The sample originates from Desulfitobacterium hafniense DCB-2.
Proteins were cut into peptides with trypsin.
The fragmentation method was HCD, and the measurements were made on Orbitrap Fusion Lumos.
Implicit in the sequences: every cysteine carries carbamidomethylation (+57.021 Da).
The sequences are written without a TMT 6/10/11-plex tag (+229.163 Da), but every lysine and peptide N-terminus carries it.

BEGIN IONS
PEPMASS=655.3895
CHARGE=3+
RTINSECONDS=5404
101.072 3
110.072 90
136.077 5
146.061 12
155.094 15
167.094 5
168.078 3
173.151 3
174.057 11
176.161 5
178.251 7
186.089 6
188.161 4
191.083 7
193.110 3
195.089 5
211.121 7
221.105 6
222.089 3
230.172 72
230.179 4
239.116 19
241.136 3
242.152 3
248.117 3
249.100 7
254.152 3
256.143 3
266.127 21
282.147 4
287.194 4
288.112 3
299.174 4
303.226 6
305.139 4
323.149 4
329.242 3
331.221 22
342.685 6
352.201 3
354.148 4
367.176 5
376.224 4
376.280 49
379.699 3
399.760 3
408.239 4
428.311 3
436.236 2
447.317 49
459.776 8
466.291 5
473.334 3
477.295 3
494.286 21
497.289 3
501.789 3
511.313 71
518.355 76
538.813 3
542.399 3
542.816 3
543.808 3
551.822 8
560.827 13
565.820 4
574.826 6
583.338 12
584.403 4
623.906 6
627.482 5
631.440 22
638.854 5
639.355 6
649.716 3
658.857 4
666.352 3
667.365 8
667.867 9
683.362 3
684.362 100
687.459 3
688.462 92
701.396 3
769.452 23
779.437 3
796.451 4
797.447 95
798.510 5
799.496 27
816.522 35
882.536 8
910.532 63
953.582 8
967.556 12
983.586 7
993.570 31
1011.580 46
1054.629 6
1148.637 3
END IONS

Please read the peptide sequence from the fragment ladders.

Taking the precursor at m/z 655.3895 with its charge of 3+, we get a neutral mass of 1963.147 Da.

y-ion series, C-terminus onward, starting at 19.018 (water plus a proton):
y1 376.280: +357.262 = K(+229.16)
y2 447.317: +71.037 = A
y3 518.355: +71.038 = A
y4 631.440: +113.085 = L/I
y5 688.462: +57.022 = G
y6 816.522: +128.060 = Q
y7 953.582: +137.060 = H
y8 1054.629: +101.047 = T
Gap from the last y ion to MH+: 909.52 = residues left unassigned

Starting from a proton (1.007), the b series reads from the N-terminus:
b1 331.221: +330.214 = T with the terminal +229.16
b2 494.286: +163.065 = Y
b3 684.362: +190.076 = W(+3.99)
b4 797.447: +113.085 = L/I
b5 910.532: +113.085 = L/I
b6 1011.580: +101.048 = T
b7 1148.637: +137.057 = H

So the match is TYW[Trp->Kynurenin]LLTHQGIAAK, and its mass works out to 1963.130 Da. These steps cannot tell L from I.

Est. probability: 90%
Fragment annotation: 101.072: Q immonium; 110.072: H immonium; 136.077: Y immonium; 186.089: int(QG); 211.121: int(TH-28); 221.105: int(TH-18); 230.172: cleaved tag; 239.116: int(TH); 242.152: int(GIA); 266.127: int(HQ); 299.174: int(QGI); 303.226: a1; 323.149: int(HQG); 331.221: b1; 352.201: int(LTH); 354.148: int(YW[Trp->Kynurenin]); 367.176: int(THQ); 376.280: y1; 436.236: int(HQGI); 447.317: y2; 466.291: a2; 477.295: y7(2+); 494.286: b2; 518.355: y3; 565.820: b7-18(2+); 574.826: b7(2+); 631.440: y4; 638.854: b8(2+); 639.355: b8(2+) 13C; 649.716: precursor-17(3+); 658.857: b9-17(2+); 666.352: b3-18; 667.365: b9(2+); 667.867: b9(2+) 13C; 684.362: b3; 688.462: y5; 769.452: a4; 779.437: b4-18; 797.447: b4; 799.496: y6-17; 816.522: y6; 882.536: a5; 910.532: b5; 953.582: y7; 983.586: a6; 993.570: b6-18; 1011.580: b6; 1054.629: y8; 1148.637: b7